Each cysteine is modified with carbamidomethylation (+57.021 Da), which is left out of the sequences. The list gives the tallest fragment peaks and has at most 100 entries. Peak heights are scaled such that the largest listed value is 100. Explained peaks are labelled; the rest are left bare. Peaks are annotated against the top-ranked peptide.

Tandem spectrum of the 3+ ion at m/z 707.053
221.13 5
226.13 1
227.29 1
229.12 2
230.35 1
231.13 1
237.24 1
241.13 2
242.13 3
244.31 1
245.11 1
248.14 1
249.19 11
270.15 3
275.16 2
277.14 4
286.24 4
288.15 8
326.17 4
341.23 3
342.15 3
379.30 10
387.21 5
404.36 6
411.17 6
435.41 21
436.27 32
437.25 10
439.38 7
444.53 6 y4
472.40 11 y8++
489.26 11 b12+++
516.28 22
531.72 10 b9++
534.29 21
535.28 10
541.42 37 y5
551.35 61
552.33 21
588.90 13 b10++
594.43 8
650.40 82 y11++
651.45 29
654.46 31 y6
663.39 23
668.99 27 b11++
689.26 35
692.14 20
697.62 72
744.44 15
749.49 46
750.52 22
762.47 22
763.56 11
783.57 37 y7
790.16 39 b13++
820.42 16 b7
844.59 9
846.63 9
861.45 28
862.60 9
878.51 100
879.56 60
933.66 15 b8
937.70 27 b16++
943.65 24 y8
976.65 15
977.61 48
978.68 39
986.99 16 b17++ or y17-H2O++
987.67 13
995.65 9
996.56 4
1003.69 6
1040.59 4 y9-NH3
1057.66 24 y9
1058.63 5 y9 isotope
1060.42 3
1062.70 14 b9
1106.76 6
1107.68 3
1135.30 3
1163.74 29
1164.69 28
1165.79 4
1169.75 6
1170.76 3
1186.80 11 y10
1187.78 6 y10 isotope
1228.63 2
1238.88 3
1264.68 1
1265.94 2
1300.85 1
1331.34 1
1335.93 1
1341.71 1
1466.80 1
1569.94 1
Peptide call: KKDALTYIENCELPVVVK (prob. 99%)
Chemical formula: C95H159N23O29S
Share of listed intensity explained: 31%
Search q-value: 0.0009
Protein: Phosphoribosylamine--glycine ligase (purD, P65895)
Species: Staphylococcus aureus
Measured neutral mass: 2118.137 Da
Residues whose order the peaks leave open: K1-Y7, V17-K18

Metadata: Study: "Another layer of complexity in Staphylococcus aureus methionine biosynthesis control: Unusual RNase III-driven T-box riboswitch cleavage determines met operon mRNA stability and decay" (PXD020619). Sample from Staphylococcus aureus subsp. aureus str. Newman. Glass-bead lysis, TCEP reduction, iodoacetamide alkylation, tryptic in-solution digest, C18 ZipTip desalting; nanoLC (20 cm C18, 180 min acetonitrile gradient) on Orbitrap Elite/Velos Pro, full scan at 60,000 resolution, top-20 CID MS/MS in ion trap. Experimental condition: strain: Newman; material: cells; medium: chemically defined medium without methionine; treatment: methionine addition after methionine deprivation; dose: 10 mM methionine. Cleavage enzyme: trypsin. Fragment m/z values are accurate only to about 0.5.